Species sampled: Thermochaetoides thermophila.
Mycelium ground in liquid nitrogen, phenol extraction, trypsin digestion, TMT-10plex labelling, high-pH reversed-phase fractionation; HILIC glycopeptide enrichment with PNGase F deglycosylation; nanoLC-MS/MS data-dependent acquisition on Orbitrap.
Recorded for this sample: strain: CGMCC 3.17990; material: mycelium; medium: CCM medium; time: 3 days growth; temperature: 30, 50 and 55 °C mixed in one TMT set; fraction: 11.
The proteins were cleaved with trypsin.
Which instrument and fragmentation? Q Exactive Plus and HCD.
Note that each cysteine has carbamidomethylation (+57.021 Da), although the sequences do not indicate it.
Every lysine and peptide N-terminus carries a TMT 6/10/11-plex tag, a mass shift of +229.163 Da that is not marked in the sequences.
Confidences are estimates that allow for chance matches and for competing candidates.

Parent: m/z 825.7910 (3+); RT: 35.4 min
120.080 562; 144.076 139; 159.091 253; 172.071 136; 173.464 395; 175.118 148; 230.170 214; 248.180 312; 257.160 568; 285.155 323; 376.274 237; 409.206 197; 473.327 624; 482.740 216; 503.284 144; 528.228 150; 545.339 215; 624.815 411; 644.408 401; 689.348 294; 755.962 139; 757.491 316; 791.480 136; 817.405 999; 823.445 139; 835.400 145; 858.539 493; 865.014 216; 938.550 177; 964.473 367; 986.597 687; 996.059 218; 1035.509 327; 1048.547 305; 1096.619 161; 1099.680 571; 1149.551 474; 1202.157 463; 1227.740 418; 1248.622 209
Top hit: CIGEQFANVQLQTIVATVVR (99%)
PTMs: only the fixed ones | Elemental formula: C106[13C]4H184N29[15N]O32S | Monoisotopic mass: 2474.3518 Da | Matched intensity: 60% | Cleavages seen: 14 of 19 | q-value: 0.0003 | Protein: Uncharacterized protein (CTHT_0058120, G0SCR1) | Measured neutral mass: 2474.351 Da | Residues the ladder does not order: C1-I2, G3-E4, A16-V19
Assignments: imm(F) = 120.080 | y1 = 175.118 | tag ion = 230.170 | y2-NH3 = 257.160 | int. ANV = 285.155 | b2 = 503.284 | y5 = 545.339 | y6 = 644.408 | b4 = 689.348 | y7 = 757.491 | b5 = 817.405 | y8 = 858.539 | b6 = 964.473 | y9 = 986.597 | b7 = 1035.509 | y10 = 1099.680 | b8 = 1149.551 | y11 = 1227.740 | b9 = 1248.622